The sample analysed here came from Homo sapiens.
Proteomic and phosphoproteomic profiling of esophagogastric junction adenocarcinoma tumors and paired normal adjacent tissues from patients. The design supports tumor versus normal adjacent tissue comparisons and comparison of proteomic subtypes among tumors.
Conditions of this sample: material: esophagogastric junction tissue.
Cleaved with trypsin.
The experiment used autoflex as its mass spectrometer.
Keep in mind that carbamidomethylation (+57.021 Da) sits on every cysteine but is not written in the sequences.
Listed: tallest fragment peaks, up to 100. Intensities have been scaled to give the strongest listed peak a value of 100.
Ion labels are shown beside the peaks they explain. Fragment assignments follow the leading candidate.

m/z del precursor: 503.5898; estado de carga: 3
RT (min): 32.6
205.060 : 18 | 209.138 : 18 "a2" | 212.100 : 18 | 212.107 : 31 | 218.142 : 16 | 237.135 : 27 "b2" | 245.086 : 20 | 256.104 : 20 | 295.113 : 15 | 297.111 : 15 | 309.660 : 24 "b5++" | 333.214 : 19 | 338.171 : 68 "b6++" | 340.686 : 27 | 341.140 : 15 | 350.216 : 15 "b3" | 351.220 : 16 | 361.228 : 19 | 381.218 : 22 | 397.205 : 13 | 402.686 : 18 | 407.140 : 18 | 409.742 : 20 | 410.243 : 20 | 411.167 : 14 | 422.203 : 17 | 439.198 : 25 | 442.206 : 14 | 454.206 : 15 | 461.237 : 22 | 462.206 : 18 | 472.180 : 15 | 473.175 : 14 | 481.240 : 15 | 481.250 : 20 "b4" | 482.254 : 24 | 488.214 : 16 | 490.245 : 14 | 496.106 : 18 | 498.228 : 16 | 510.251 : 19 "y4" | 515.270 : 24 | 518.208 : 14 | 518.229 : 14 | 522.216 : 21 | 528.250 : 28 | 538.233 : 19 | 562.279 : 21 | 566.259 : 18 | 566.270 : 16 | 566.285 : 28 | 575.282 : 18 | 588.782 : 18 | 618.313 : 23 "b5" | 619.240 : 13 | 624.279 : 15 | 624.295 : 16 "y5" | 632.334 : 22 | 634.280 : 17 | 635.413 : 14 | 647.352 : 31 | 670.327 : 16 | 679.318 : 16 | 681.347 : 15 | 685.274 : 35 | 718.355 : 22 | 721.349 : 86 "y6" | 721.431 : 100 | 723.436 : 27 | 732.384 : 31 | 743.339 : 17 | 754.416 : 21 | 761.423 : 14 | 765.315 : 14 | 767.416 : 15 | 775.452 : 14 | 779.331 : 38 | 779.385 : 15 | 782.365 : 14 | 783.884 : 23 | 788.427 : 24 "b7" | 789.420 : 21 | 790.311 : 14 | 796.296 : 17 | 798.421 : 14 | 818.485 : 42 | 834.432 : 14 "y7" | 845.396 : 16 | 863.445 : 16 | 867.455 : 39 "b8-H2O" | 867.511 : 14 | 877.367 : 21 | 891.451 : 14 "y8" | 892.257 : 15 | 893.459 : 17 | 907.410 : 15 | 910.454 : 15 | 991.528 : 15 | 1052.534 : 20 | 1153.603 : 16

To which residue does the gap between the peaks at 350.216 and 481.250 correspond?
Spacing 131.034 -> methionine (M), residue mass 131.040.

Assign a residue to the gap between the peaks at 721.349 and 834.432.
The difference is 113.083, which corresponds to leucine or isoleucine (L/I), residue mass 113.084.

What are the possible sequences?
HVIMHGIPNFESK (0.99)

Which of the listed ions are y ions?
y4, y5, y6, y7 and y8.